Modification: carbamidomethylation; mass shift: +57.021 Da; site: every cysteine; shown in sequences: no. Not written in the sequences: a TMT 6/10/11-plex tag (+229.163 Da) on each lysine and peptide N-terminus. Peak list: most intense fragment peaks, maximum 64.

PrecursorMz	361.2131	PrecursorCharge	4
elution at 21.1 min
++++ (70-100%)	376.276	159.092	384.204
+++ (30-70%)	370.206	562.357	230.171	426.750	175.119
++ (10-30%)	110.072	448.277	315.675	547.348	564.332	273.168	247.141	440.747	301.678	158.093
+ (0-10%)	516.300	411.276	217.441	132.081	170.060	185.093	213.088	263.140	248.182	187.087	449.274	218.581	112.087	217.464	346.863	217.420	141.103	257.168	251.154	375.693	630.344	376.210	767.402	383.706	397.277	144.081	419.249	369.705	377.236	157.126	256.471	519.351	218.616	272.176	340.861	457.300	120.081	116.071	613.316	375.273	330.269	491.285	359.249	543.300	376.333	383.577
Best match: DREHLWK - 95%
Mods: only the fixed ones | Formula: C60[13C]8H106N16[15N]2O16 | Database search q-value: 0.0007 | Residues whose order the peaks leave open: D1-R2
Fragment assignments: y1 (376.276), imm(W) (159.092), b4(2+) (384.204), y2 (562.357), whole tag (230.171), imm(H) (110.072), b3(2+) (315.675), y2-NH3(2+) (273.168), b5(2+) (440.747), imm(R-NH3) (112.087), b2(2+) (251.154), b4-NH3(2+) (375.693), b3 (630.344), b4 (767.402), b4(3+) (256.471), b3-NH3 (613.316), y1-NH3 (359.249)

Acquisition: Species of origin: Rattus norvegicus. Experimental condition: material: adenohypophysis; multiplexed conditions: negative control and GnRH (gonadorelin) treated. For digestion, trypsin was used. Which instrument and fragmentation? Q Exactive HF and HCD.